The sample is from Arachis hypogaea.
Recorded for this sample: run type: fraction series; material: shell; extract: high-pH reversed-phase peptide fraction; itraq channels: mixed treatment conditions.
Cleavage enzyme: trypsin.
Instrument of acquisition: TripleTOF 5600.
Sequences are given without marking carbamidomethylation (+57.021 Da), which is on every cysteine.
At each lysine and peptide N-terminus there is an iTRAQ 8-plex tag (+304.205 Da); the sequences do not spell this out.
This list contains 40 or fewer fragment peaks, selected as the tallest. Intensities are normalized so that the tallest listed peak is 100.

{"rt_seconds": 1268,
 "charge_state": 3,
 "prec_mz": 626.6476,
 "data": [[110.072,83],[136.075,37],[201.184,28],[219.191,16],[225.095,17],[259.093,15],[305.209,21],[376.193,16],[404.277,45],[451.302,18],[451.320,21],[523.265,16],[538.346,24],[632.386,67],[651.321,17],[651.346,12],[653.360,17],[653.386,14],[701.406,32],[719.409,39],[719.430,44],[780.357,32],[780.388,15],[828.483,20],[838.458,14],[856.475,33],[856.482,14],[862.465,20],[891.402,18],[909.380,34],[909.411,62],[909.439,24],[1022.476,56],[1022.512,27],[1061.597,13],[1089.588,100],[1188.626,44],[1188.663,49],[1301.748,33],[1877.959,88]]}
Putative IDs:
#1 VLDSHIEEQFGSGR (99%)
Modifications: only the fixed ones
Chemical formula: C74[13C]7H128N23[15N]O27
Precursor error: -20.0 ppm
Matched intensity: 53%
Bond coverage: 10 of 13
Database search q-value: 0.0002
From protein: 40S ribosomal protein S8 (Ahy_A01g004643, A0A445EWS2)
Protein positions: 164-177
Protein's organism: Arachis hypogaea
Residues whose order the peaks leave open: L2-D3, S12-R14
Peaks accounted for: H immonium = 110.072, int. SH = 225.095, int. EE = 259.093, tag ion = 305.209, y4 = 376.193, b1 = 404.277, y5 = 523.265, b3 = 632.386, y6 = 651.321, b4-H2O = 701.406, b4 = 719.430, y7 = 780.357, b11(2+) = 780.388, a5 = 828.483, b5-H2O = 838.458, b5 = 856.482, y8-H2O = 891.402, y8 = 909.411, y9 = 1022.476, precursor = 1877.959